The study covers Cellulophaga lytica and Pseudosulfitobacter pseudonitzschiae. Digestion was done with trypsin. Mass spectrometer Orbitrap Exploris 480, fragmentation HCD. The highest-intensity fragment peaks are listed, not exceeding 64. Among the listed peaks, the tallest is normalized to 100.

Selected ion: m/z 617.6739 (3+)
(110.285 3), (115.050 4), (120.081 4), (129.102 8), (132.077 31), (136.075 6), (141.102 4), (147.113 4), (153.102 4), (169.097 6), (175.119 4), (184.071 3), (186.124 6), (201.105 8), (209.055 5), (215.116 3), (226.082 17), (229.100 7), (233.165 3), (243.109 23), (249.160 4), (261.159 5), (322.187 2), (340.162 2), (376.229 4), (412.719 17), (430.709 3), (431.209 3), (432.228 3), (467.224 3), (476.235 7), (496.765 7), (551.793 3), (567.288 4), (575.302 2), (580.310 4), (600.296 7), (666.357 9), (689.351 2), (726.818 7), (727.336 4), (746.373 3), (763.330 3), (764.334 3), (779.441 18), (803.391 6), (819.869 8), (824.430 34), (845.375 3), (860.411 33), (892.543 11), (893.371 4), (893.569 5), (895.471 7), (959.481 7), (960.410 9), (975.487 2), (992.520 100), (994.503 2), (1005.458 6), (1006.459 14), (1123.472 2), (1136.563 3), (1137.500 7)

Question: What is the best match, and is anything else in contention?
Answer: TSQLHVLIVGGGNVAEEK
Conf.: 0.99
Runners-up: n/a

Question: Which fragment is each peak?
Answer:
| m/z | ion |
|---|---|
| 860.411 | y9 |
| 779.441 | b7 |
| 666.357 | b6 |
| 129.102 | y1-H2O |
| 476.235 | y4 |
| 959.481 | y10 |
| 803.391 | y8 |
| 147.113 | y1 |
| 567.288 | b5 |
| 746.373 | y7 |
| 430.709 | y9++ |
| 575.302 | y5 |
| 689.351 | y6 |
Probable second peptide in the scan: NQPAPFIYER/2 at m/z 617.82, with y1 175.119, b2 243.109, b3 340.162, y3 467.224, y4 580.310, y6 824.430, y7 895.471, y8 992.520